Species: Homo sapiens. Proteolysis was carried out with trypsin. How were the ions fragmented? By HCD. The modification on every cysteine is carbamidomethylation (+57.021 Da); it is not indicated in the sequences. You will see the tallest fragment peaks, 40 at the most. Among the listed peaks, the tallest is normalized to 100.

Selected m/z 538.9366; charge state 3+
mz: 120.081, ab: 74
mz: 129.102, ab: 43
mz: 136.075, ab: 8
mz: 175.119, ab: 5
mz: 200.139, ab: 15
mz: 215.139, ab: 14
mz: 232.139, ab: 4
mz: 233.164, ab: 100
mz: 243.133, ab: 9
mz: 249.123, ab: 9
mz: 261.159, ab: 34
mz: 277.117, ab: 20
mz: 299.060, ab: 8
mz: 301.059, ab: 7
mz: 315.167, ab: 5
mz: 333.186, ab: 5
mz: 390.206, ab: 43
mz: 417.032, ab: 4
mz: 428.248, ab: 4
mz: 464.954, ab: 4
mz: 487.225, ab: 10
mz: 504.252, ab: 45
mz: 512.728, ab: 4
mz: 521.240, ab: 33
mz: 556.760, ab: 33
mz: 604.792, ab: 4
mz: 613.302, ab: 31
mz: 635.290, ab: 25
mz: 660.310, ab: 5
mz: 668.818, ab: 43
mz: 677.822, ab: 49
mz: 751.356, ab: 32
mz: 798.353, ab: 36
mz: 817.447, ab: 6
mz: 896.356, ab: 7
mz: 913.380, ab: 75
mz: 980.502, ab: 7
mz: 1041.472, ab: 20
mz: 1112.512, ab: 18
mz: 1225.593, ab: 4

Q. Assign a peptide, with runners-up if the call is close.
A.
1. LFELAKDYMNGTGR (high, 99%)

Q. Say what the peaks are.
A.
- 175.119: y1 +R
- 232.139: y2 +G
- 333.186: y3 +T
- 504.252: y5 +NG
- 635.290: y6 +M
- 798.353: y7 +Y
- 913.380: y8 +D
- 1041.472: y9 +K
- 521.240: y9++
- 1112.512: y10 +A
- 556.760: y10++
- 677.822: y12++ +EL
- 751.356: y13++ +F
- 261.159: b2 +LF
- 390.206: b3 +E
- 817.447: b7
- 980.502: b8 +Y
- 1225.593: b10 +MN
- 613.302: b10++
- 487.225: y5-NH3
- 896.356: y8-NH3
- 512.728: y9-NH3++
- 668.818: y12-H2O++
- 233.164: a2
- 200.139: internal AK
- 215.139: internal EL-CO
- 243.133: internal EL
- 249.123: internal FE-CO
- 277.117: internal FE
- 315.167: internal AKD
- 428.248: internal LAKD
- 120.081: F immonium
- 136.075: Y immonium